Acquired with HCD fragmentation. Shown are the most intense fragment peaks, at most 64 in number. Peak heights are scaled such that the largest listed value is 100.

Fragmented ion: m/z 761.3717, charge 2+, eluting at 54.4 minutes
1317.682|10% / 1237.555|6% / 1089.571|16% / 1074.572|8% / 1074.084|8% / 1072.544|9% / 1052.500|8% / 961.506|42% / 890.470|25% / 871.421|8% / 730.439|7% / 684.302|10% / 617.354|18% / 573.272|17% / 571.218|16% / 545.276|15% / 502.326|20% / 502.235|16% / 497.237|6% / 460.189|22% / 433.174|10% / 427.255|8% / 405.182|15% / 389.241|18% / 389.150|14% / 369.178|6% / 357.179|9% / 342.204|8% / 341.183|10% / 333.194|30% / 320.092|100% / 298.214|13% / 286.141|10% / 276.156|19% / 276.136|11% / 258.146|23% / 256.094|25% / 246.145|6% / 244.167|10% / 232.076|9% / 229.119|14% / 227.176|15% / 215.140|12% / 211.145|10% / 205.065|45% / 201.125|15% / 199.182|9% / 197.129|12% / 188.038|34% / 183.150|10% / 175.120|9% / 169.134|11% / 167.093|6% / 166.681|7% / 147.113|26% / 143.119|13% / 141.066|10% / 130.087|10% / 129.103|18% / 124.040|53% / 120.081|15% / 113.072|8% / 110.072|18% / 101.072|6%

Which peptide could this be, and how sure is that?
GM(+15.99)DLQAC(+57.02)IDLIEK - 99%

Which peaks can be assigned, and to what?
101.07 [Imm-Q], 129.10 [y1-H2O], 130.09 [y1-NH3], 141.07 [b2-CH4SO], 147.11 [y1], 199.18 [int LI-CO], 201.13 [int DL-CO], 205.07 [b2], 227.18 [int LI], 229.12 [int DL], 232.08 [int AC(+57.02)], 256.09 [b3-CH4SO], 258.15 [y2-H2O], 276.16 [y2], 320.09 [b3], 342.20 [int IDL], 357.18 [int DLQ], 369.18 [b4-CH4SO], 389.15 [int C(+57.02)ID], 389.24 [y3], 405.18 [a4], 433.17 [b4], 460.19 [int AC(+57.02)ID], 497.24 [b5-CH4SO], 502.24 [int C(+57.02)IDL], 502.33 [y4], 617.35 [y5], 730.44 [y6], 890.47 [y7], 961.51 [y8], 1072.54 [y9-NH3], 1089.57 [y9], 1317.68 [y11]